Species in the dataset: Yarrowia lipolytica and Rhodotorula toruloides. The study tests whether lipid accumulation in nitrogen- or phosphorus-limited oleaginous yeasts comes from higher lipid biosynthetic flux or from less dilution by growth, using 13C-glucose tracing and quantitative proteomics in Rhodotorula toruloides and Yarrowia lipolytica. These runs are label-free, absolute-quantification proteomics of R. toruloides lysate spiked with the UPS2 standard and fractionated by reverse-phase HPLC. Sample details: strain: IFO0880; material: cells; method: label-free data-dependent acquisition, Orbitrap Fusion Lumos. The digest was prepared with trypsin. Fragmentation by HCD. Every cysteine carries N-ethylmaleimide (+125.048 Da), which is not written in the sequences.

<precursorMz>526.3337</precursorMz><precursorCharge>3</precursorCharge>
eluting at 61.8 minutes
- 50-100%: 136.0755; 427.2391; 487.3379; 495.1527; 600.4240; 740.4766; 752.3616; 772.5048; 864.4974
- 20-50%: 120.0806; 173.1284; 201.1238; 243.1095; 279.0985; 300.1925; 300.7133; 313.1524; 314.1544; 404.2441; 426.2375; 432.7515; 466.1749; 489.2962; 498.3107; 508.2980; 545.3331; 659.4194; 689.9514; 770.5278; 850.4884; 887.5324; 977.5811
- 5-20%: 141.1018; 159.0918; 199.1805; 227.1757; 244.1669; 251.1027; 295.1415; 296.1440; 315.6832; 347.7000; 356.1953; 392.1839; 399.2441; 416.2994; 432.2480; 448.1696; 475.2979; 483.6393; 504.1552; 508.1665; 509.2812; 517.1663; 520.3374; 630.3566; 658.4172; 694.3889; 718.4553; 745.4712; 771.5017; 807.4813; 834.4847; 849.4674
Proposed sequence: PTLRPEIGLLALRK
Confidence: very high
Mods: none
Calculated mass: 1575.9824 Da
Share of listed intensity explained: 36%
Bonds covered: 8 of 13
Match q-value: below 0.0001
Observed mass: 1575.979 Da
Peptide ends: one end was not made by the enzyme
Order taken from the database: L3-E6, L12-K14
Assigned peaks:
mz,ion
740.4766,y13++
864.4974,b8
487.3379,y4
600.4240,y5
689.9514,y12++
977.5811,b9
498.3107,y9-NH3++
432.7515,b8++
489.2962,b9++
770.5278,y7
404.2441,b7++
300.7133,y5++
520.3374,prec-H2O+++
694.3889,b6
347.7000,b6++
807.4813,b7
416.2994,y3